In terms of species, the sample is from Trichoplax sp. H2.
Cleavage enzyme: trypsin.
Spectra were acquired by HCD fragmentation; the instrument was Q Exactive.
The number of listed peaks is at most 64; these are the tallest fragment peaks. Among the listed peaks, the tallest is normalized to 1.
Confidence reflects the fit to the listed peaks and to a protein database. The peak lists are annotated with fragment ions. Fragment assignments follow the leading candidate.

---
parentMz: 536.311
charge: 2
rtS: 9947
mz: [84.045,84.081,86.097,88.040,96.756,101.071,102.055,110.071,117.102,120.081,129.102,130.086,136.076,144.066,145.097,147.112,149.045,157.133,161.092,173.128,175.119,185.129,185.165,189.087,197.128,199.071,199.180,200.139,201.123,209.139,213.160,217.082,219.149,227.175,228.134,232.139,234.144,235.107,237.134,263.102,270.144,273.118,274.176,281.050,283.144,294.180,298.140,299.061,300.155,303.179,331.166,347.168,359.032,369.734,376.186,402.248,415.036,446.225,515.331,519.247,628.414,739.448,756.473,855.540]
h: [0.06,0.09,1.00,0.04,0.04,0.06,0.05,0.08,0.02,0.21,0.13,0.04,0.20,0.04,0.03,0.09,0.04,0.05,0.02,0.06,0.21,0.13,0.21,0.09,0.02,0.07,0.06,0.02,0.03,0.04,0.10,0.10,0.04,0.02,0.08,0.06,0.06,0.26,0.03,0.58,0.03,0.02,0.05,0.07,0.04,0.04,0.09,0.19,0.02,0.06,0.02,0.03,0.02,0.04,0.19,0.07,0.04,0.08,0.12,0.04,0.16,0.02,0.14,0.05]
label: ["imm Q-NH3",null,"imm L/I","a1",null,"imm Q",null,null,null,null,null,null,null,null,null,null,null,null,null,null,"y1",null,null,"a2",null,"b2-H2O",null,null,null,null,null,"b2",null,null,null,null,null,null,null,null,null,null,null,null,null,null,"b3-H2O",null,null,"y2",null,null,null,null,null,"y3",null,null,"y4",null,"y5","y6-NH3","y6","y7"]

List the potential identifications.
DTVQLLVQR
Confidence in the match: high, 99%
Other possibilities: none